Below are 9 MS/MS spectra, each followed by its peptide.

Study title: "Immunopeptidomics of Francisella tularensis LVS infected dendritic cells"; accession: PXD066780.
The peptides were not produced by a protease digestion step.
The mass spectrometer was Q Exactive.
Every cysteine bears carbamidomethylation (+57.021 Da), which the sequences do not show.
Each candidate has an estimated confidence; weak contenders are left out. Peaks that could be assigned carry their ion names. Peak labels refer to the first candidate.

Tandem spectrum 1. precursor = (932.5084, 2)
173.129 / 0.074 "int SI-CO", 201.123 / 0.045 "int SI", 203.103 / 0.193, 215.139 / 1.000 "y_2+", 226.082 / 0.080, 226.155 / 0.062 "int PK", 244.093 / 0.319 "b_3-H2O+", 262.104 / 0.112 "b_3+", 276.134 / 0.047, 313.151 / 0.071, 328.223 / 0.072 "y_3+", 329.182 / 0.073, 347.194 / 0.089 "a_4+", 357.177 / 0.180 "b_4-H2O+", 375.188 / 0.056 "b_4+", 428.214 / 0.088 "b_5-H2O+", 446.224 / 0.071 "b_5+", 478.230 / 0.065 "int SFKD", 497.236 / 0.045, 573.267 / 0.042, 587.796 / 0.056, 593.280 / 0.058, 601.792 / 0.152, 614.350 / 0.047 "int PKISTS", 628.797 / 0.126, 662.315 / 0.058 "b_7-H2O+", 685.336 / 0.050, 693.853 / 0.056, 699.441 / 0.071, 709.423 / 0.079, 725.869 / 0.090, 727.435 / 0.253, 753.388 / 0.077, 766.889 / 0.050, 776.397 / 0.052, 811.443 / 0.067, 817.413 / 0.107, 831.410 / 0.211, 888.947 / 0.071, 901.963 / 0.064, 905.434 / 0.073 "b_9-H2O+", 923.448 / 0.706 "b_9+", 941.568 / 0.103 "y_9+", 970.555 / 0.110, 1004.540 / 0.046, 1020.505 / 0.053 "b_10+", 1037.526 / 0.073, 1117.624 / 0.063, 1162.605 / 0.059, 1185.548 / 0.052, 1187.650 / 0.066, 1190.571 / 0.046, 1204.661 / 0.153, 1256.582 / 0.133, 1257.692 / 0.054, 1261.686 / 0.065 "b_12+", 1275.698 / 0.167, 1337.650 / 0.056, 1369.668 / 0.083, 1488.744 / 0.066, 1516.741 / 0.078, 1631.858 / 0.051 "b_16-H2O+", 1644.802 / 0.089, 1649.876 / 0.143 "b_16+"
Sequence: SSSIASFKDPKISTSLPV
Confidence: 90%
Other contenders: n/a

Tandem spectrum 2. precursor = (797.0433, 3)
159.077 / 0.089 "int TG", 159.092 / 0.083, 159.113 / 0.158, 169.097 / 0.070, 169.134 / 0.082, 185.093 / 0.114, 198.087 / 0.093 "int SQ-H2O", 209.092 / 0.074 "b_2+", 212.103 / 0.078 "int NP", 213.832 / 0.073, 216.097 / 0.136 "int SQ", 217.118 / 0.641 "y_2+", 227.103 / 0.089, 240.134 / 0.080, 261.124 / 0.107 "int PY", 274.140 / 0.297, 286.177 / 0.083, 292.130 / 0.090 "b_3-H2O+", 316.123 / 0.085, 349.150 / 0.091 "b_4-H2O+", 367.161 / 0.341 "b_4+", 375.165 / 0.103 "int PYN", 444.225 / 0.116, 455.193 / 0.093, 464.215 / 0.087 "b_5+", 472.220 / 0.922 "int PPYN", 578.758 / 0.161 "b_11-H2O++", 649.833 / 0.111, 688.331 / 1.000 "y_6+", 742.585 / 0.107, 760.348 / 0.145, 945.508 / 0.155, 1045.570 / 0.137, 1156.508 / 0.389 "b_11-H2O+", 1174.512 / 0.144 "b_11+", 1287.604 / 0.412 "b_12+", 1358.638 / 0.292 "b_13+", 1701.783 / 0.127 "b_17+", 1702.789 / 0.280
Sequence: (-17.03)-QPTGPPPYHESLAGASQPPYNPT
Confidence: 90%
Other contenders: n/a

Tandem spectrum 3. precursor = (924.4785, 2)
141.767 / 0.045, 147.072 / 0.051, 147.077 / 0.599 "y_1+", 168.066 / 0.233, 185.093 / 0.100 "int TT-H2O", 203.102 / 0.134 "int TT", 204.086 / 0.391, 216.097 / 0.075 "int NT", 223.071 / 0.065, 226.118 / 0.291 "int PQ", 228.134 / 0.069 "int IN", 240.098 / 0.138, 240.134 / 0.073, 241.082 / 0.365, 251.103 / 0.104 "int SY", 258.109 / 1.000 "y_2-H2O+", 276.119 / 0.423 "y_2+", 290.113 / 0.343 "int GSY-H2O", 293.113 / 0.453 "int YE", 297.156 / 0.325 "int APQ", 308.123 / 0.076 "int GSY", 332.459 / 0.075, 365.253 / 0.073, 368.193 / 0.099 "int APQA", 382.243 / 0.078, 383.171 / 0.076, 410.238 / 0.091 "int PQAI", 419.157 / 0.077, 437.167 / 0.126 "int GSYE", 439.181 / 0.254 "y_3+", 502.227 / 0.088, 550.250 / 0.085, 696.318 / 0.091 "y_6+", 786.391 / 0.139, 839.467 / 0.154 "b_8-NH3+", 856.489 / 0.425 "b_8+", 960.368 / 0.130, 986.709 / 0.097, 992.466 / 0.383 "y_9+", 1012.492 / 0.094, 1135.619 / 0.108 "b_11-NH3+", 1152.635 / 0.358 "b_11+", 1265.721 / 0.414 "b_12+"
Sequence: IKINTTNAPQAIGSYEQ
Confidence: 90%
Other contenders: n/a

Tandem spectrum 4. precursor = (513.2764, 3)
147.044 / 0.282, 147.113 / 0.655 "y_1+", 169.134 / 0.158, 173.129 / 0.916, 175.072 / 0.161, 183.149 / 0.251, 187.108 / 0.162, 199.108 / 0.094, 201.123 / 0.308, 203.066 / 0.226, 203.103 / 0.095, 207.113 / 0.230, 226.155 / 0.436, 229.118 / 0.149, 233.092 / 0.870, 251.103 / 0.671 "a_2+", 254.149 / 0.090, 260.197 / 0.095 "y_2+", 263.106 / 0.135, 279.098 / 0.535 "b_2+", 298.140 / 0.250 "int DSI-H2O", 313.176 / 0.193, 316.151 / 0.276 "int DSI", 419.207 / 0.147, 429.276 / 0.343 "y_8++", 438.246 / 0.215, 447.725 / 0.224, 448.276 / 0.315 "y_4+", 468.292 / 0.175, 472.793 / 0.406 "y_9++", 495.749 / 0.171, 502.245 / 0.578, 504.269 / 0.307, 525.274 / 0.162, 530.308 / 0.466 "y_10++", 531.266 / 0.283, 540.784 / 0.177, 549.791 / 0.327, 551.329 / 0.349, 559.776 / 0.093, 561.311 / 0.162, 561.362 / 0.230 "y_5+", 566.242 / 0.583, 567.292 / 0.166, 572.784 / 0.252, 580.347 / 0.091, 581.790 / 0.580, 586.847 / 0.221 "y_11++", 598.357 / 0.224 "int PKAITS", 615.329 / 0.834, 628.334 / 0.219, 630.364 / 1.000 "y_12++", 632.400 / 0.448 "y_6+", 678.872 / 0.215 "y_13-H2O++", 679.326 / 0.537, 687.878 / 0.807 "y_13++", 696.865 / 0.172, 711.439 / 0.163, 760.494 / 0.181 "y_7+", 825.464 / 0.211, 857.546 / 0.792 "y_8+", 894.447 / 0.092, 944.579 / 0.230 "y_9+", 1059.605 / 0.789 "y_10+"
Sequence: YDSIDSPKAITSLK
Confidence: 99%
Other contenders: n/a

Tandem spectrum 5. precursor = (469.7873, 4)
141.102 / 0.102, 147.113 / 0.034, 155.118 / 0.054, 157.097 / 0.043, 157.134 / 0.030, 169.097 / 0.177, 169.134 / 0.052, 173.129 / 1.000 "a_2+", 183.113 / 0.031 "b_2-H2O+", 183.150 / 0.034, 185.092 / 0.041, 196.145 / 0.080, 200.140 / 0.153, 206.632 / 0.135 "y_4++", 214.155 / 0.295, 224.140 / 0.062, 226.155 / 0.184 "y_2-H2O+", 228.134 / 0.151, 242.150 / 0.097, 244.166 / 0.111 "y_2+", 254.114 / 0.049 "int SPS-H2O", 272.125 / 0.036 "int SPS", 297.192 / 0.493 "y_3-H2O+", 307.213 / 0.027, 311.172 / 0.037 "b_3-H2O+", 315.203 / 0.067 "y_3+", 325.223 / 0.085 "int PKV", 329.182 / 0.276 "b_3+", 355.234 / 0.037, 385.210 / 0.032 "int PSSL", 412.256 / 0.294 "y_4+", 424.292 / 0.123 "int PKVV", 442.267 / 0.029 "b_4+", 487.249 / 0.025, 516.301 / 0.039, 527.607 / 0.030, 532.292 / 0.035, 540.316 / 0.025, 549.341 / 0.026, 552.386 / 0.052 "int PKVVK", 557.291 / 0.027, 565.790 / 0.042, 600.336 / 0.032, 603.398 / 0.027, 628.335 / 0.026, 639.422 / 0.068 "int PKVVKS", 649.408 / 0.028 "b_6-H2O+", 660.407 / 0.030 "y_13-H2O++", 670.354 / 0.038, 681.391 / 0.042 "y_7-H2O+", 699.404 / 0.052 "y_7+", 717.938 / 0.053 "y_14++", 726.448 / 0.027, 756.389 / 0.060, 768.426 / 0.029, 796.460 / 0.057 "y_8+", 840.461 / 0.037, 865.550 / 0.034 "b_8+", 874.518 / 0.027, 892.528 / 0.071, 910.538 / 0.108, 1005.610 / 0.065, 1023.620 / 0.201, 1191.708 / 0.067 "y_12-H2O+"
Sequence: TVQIPKVVKSPSSLPAKP
Confidence: 90%
Other contenders: n/a

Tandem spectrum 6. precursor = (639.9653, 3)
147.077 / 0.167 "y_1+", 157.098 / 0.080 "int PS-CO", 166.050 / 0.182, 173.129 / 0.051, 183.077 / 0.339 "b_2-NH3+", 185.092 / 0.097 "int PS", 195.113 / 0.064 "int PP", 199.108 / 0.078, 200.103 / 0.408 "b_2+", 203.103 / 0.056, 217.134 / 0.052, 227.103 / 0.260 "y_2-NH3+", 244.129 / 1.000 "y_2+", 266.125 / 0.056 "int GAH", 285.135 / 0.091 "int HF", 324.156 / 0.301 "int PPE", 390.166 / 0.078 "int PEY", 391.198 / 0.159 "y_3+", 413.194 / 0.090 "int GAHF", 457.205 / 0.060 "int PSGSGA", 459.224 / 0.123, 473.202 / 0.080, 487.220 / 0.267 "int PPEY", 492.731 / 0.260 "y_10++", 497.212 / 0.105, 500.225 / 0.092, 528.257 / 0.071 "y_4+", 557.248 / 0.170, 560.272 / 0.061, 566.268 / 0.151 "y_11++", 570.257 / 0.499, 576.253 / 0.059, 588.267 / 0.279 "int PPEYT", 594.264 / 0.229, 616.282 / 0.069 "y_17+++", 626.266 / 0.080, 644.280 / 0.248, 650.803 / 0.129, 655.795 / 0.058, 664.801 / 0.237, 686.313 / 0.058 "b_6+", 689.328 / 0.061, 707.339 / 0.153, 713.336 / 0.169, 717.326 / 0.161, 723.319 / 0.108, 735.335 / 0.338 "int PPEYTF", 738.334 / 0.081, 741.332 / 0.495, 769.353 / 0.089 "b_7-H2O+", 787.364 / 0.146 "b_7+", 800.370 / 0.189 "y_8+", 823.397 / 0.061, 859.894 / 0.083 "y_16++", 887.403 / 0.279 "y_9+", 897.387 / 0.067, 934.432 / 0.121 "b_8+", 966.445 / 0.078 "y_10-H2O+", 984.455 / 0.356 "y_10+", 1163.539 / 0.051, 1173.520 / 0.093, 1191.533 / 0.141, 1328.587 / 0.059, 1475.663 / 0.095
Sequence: AQPPEYTFPSGSGAHFPQ
Confidence: 98%
Other contenders: n/a

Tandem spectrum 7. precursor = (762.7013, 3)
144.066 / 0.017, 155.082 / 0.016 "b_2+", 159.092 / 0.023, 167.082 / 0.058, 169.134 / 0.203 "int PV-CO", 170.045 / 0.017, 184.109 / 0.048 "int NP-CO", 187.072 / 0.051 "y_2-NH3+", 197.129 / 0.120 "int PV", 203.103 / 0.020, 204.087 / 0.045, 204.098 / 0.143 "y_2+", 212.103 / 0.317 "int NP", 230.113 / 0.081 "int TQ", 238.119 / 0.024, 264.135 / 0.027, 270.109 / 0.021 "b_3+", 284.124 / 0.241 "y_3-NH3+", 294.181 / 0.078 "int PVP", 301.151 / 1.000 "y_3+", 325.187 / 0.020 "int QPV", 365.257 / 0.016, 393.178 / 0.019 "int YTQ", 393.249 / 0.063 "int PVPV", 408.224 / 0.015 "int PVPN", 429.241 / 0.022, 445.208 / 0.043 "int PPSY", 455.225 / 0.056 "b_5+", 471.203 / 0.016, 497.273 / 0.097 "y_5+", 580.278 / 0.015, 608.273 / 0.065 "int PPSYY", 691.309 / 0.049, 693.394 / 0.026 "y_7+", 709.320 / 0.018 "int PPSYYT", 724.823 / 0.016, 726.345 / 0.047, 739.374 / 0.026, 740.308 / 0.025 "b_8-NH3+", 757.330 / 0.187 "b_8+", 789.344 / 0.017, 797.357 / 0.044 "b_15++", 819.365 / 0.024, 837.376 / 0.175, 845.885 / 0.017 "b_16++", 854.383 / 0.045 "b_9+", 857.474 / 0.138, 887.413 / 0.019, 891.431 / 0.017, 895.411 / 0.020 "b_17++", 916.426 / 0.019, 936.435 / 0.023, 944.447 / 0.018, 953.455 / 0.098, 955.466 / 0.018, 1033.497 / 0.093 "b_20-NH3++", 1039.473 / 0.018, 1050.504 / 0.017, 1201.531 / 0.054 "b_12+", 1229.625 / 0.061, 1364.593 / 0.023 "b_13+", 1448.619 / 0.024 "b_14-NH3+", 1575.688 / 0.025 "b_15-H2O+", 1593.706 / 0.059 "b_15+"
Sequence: GPDGKGMNPPSYYTQPVPVPNA
Confidence: 99%
Other contenders: n/a

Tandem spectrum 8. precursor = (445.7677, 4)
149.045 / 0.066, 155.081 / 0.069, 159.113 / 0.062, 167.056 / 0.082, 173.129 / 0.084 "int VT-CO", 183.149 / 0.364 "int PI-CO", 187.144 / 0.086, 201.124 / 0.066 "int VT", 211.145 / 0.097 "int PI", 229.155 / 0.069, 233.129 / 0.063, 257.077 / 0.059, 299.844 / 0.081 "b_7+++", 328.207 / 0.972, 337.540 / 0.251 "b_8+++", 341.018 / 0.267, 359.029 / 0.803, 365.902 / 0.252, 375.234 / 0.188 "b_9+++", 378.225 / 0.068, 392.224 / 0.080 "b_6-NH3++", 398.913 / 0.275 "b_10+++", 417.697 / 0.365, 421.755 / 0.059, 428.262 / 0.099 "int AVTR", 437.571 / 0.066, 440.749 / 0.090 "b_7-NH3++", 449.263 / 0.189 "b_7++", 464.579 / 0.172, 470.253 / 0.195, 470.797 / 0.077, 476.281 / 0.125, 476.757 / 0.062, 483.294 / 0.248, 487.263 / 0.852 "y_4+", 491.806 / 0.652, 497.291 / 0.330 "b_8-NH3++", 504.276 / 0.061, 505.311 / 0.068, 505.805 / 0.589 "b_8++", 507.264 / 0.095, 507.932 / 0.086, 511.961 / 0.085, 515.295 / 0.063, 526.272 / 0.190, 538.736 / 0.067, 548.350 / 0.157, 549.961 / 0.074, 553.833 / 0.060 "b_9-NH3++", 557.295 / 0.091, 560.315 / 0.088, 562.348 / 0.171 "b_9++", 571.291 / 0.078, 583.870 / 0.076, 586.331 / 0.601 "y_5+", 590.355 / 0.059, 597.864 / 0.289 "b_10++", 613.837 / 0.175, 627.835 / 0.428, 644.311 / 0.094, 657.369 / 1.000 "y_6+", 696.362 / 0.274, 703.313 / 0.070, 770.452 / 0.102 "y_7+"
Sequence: RYRPRAPIIAVTRNP
Confidence: 90%
Other contenders: n/a

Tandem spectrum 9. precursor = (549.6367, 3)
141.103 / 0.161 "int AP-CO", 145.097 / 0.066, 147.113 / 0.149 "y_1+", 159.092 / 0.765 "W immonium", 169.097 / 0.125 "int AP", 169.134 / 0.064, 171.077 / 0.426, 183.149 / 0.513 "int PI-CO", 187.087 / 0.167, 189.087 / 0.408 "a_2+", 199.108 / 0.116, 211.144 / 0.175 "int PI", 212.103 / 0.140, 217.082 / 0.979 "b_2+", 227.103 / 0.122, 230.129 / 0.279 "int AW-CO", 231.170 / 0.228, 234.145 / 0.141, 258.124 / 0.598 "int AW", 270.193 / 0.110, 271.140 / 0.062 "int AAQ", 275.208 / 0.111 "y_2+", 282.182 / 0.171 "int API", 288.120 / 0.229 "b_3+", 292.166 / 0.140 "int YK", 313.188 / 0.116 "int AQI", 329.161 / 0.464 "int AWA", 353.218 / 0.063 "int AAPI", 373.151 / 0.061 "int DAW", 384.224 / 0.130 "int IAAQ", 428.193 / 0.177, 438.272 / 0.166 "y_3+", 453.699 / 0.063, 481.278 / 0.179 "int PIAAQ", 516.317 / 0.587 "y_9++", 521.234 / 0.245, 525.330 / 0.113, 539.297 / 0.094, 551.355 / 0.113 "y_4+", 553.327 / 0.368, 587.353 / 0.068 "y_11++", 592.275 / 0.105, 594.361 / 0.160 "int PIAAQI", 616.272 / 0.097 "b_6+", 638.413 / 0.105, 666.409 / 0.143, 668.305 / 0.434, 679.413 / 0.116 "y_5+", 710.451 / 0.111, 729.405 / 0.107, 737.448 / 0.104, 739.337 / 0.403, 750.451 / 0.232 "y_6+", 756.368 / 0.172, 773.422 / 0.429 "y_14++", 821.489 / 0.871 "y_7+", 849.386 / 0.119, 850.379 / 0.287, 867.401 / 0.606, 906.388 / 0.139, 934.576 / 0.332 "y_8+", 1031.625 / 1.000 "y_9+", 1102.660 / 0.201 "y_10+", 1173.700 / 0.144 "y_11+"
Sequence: TDAWAAPIAAQIYKK
Confidence: 99%
Other contenders: n/a